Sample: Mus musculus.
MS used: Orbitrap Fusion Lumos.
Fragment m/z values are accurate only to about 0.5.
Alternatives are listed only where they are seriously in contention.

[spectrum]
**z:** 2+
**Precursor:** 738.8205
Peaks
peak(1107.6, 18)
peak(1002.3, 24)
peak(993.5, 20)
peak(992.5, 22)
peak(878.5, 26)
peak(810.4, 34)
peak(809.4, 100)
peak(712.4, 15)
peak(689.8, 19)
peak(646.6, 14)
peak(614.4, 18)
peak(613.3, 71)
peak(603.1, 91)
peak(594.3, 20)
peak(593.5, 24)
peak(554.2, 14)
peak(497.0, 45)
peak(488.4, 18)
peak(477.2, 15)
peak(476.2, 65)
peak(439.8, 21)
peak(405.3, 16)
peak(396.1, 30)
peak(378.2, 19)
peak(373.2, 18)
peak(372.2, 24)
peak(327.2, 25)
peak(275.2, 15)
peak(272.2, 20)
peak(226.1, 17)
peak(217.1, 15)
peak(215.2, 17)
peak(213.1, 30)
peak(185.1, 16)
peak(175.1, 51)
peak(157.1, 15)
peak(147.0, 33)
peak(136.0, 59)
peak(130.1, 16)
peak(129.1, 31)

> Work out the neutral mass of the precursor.
Applying (m/z − 1.00728) × 2 yields 1475.626 Da.

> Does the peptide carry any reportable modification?
Yes, the peptide carries phosphorylation on S6.

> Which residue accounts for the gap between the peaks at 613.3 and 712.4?
Observed difference: 99.1. Matching residue: valine (V). Residue mass: 99.1.

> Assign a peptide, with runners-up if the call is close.
SSPDNS(+79.97)PVHGMLR, 0.99

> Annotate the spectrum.
147.0 → a2
157.1 → b2-H2O or y1-H2O
175.1 → y1 or b2
272.2 → b3
405.3 → y7^2
439.8 → y8-H3PO4^2
476.2 → y4
477.2 → y4+i
497.0 → y9-H3PO4^2
554.2 → y10-H3PO4^2
613.3 → y5
614.4 → y5+i
646.6 → y12-H3PO4^2
689.8 → precursor-H3PO4^2
712.4 → y6
809.4 → y7
810.4 → y7+i
878.5 → y8-H3PO4
992.5 → y9-H3PO4
1107.6 → y10-H3PO4

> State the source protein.
Calcium-activated potassium channel subunit alpha-1 (Kcnma1, Q08460), residues 923 to 935.

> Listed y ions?
y4, y5, y6 and y7.

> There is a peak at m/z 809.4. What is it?
The identity of the m/z 809.4 peak is y7: the last 7 residues (PVHGMLR), charge 1+.

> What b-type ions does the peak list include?
b3.